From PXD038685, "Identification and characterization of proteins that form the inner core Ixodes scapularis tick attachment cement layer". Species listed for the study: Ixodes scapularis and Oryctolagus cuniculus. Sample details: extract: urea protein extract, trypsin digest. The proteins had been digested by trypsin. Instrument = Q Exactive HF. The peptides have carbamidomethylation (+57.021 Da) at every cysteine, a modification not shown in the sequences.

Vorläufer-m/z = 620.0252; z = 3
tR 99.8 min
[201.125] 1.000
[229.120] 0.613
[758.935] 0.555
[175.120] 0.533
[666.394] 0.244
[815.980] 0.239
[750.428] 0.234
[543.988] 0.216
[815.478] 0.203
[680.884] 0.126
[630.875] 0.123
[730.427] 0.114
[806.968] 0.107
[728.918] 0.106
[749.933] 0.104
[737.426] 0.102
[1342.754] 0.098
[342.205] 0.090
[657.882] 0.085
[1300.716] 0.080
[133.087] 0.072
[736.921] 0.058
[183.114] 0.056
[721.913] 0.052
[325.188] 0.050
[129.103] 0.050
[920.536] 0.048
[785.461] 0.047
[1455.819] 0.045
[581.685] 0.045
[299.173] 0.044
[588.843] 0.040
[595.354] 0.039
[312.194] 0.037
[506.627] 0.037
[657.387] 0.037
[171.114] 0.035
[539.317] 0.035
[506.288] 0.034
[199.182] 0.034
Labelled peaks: {"175.120": "y1 +R", "595.354": "y9++", "630.875": "y10++ +A", "666.394": "y11++ +A", "730.427": "y12++ +Q", "758.935": "y13++ +G", "815.478": "y14++ +L", "543.988": "y14+++", "581.685": "y15+++ +L", "229.120": "b2 +DL", "342.205": "b3 +L", "657.387": "y11-H2O++", "657.882": "y11-NH3++", "721.913": "y12-NH3++", "749.933": "y13-H2O++", "750.428": "y13-NH3++", "806.968": "y14-NH3++", "920.536": "b9-H2O", "201.125": "a2", "171.114": "internal LG", "299.173": "internal LGQ", "312.194": "internal PLT", "815.980": "y14++ isotope"}
Putative IDs: {"DLLGQAAIRPLTMFRR": "fairly confident, 90%"}
Mods: none | Error: +7.0 ppm | Share of listed intensity explained: 82% | Backbone bonds with an ion: 8 of 15 | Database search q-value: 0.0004 | Measured neutral mass: 1857.054 Da